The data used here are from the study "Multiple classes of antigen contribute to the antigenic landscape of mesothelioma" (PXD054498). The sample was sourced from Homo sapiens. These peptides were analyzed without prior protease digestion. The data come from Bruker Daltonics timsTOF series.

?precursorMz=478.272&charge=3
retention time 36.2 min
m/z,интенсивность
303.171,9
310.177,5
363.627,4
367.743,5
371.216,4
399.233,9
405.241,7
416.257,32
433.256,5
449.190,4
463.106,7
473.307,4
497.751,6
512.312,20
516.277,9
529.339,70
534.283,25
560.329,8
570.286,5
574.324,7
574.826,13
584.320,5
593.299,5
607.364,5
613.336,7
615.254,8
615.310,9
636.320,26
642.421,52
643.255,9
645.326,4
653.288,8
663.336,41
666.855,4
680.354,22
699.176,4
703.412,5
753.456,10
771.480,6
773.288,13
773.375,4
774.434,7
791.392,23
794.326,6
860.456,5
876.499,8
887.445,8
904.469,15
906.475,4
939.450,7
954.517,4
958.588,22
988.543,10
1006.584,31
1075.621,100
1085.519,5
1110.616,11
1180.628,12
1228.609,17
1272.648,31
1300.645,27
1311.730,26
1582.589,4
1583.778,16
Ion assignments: 399.23 y3-NH3, 405.24 b3, 416.26 y3, 512.31 y4-NH3, 516.28 b4-H2O, 529.34 y4, 534.28 b4, 642.42 y5, 645.33 b5-H2O, 663.34 b5, 753.46 y6-NH3, 773.38 b6-H2O, 791.39 b6, 887.45 b7-NH3, 904.47 b7
Leading candidate: KYIEEQLLQRI (near certain)
Mods: none | Elemental formula: C65H109N17O19 | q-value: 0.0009 | Measured neutral mass: 1431.794 Da | Order not shown by the fragments: K1-I3, Q9-I11